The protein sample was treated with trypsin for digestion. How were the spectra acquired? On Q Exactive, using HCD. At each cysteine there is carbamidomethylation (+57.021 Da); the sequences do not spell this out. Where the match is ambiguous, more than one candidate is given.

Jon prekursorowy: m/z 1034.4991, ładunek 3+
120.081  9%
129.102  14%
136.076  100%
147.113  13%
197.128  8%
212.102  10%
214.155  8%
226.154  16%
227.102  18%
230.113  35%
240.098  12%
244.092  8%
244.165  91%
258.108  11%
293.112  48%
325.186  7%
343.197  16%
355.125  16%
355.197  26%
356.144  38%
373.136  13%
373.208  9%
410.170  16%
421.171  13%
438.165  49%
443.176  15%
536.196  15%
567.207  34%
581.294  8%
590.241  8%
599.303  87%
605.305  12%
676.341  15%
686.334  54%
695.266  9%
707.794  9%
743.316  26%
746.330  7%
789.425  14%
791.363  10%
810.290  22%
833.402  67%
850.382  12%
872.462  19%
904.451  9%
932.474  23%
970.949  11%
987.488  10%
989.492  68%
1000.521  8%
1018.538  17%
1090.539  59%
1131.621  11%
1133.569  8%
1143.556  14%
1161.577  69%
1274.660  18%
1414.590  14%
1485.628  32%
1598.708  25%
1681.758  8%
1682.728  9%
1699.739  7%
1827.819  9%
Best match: [Gln->pyro-Glu]-QYYEQDPELHQALTQIATGVFSPEEPK (99%)
Modifications: cyclisation to pyroglutamate on the N-terminus | Monoisotopic mass: 3100.4666 Da | Error: +2.9 ppm | Cleavages seen: 19 of 26 | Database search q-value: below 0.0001
Peak annotations:
120.081  9% <imm F>
129.102  14% <y1-H2O>
136.076  100% <imm Y>
147.113  13% <y1>
197.128  8% <unassigned>
212.102  10% <TQ-H2O internal>
214.155  8% <unassigned>
226.154  16% <y2-H2O>
227.102  18% <PE internal>
230.113  35% <TQ internal>
240.098  12% <EQ-H2O internal>
244.092  8% <QD internal>
244.165  91% <y2>
258.108  11% <EQ internal>
293.112  48% <YE internal>
325.186  7% <LTQ-H2O internal>
343.197  16% <LTQ internal>
355.125  16% <EQD-H2O internal>
355.197  26% <y3-H2O>
356.144  38% <PEE internal>
373.136  13% <EQD internal>
373.208  9% <y3>
410.170  16% <a3>
421.171  13% <YEQ internal>
438.165  49% <b3>
443.176  15% <SPEE internal>
536.196  15% <YEQD internal>
567.207  34% <b4>
581.294  8% <y11++>
590.241  8% <unassigned>
599.303  87% <y5>
605.305  12% <PELHQ internal>
676.341  15% <PELHQA internal>
686.334  54% <y6>
695.266  9% <b5>
707.794  9% <b11++>
743.316  26% <b12++>
746.330  7% <unassigned>
789.425  14% <unassigned>
791.363  10% <unassigned>
810.290  22% <b6>
833.402  67% <y7>
850.382  12% <b14++>
872.462  19% <unassigned>
904.451  9% <unassigned>
932.474  23% <y8>
970.949  11% <b16++>
987.488  10% <unassigned>
989.492  68% <y9>
1000.521  8% <unassigned>
1018.538  17% <unassigned>
1090.539  59% <y10>
1131.621  11% <unassigned>
1133.569  8% <unassigned>
1143.556  14% <y11-H2O>
1161.577  69% <y11>
1274.660  18% <y12>
1414.590  14% <b11>
1485.628  32% <b12>
1598.708  25% <b13>
1681.758  8% <b14-H2O>
1682.728  9% <b14-NH3>
1699.739  7% <unassigned>
1827.819  9% <b15>